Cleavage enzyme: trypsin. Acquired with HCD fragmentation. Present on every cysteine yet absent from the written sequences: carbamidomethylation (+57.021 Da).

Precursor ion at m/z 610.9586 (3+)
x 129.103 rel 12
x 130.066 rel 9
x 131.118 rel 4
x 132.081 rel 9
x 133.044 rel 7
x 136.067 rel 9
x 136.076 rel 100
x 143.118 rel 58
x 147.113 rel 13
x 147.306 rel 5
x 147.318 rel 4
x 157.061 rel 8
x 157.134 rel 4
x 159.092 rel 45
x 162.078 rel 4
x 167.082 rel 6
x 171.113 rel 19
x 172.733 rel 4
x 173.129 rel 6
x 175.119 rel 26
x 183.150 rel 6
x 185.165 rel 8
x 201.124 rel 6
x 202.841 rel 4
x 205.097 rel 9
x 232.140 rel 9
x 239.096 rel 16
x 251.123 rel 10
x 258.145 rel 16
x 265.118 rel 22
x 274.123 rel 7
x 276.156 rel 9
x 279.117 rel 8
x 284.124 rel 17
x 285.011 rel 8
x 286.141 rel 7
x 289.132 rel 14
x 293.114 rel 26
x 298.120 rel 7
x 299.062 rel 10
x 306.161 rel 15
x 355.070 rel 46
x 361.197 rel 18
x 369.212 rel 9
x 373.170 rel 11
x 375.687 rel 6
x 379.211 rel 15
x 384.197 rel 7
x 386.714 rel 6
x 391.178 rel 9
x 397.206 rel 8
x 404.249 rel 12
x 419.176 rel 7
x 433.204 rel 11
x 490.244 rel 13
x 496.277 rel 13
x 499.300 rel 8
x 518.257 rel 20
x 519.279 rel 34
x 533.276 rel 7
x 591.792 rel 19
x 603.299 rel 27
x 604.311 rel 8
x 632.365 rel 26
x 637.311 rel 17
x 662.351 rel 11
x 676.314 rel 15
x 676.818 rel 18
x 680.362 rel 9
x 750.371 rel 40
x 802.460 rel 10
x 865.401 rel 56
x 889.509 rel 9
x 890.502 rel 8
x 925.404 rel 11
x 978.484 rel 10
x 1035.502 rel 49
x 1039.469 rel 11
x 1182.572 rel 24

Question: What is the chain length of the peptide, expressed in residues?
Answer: Peptide length = 15 residues.

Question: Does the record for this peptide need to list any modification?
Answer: No, there is none to report.

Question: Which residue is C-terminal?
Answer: R, that is, arginine.

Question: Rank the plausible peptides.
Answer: GIYEWFGIDFSHFGR (prob. 0.99)

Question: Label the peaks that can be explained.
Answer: Imm-Y = 136.076 | a(2) = 143.118 | y(7) = 865.401 | y(9) = 1035.502 | Imm-W = 159.092 | y(6) = 750.371 | y(5) = 603.299 | internal YE = 293.114 | y(1) = 175.119 | y(10) = 1182.572 | internal YE-CO = 265.118 | y(9)++ = 518.257 | y(10)++ = 591.792 | b(2) = 171.113 | y(11)-NH3++ isotope = 676.818 | y(3)-H2O = 361.197 | y(3) = 379.211 | y(11)-NH3++ = 676.314 | y(7)++ = 433.204 | y(8) = 978.484 | internal WFG = 391.178 | y(2) = 232.140 | internal FG = 205.097 | internal GID = 286.141 | y(6)++ = 375.687

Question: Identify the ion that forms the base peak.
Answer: Ion: Imm-Y. m/z: 136.076. Corresponds to the immonium ion of tyrosine.